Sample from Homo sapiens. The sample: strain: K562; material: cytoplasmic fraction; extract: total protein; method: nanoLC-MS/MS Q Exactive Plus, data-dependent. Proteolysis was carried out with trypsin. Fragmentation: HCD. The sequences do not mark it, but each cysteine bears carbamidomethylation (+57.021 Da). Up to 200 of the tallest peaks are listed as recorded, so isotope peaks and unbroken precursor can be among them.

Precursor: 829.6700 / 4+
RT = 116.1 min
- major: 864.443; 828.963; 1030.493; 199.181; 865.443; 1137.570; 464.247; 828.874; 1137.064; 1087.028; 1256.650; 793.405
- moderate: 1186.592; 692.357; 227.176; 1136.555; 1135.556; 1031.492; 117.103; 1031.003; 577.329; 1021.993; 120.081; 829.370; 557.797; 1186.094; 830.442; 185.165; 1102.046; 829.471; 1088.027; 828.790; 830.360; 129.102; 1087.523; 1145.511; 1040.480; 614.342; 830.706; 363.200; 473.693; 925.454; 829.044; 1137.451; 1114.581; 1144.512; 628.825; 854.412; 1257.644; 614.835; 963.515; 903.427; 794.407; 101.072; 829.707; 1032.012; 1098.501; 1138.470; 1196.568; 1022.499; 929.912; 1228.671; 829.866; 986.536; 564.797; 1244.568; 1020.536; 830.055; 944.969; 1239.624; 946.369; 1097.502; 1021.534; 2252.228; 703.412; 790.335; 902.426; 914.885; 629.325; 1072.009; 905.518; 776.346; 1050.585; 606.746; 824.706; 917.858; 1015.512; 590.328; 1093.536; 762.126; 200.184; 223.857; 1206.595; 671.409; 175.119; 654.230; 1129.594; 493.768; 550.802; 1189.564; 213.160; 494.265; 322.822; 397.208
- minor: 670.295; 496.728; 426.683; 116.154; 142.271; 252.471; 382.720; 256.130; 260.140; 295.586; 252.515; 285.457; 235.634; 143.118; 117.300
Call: IIN(+0.98)GKSGTQDIQPGPLFNNNADGVATDITSTR
Certainty: 90%
Other possibilities: IINGKSGTQ(+0.98)DIQPGPLFNNNADGVATDITSTR (10%)
Elemental formula: C140H227N41O52
Calculated monoisotopic mass: 3314.6379 Da
Precursor mass error: +3.9 ppm
Backbone bonds with an ion: 16 of 31
Protein match: Zinc finger CCCH-type antiviral protein 1 (ZC3HAV1, Q7Z2W4)
Position in protein: 412-443
Precursor neutral mass: 3314.651 Da
Residues whose order the peaks leave open: N3-S6, G7-D10, P13-N20, S30-T31
Peak labels (top candidate): 101.072 imm Q; 120.081 imm F; 175.119 y1; 199.181 a2; 200.184 a2 M+1; 227.176 b2; 363.200 y3; 397.208 y7^2+; 464.247 y4; 564.797 b11^2+; 577.329 y5; 614.342 b6; 628.825 b12^2+; 629.325 b12^2+ M+1; 692.357 y6; 793.405 y7; 794.407 y7 M+1; 864.443 y8; 865.443 y8 M+1; 944.969 y18-NH3^2+; 963.515 y9; 1015.512 b10; 1020.536 y10; 1021.534 y10 M+1; 1021.993 y20-NH3^2+; 1022.499 y20-NH3^2+ M+1; 1030.493 y20^2+; 1031.003 y20^2+ M+1; 1135.556 y11; 1136.555 y11 M+1; 1189.564 y12-NH3; 1206.595 y12; 1239.624 b12-NH3; 1256.650 b12; 1257.644 b12 M+1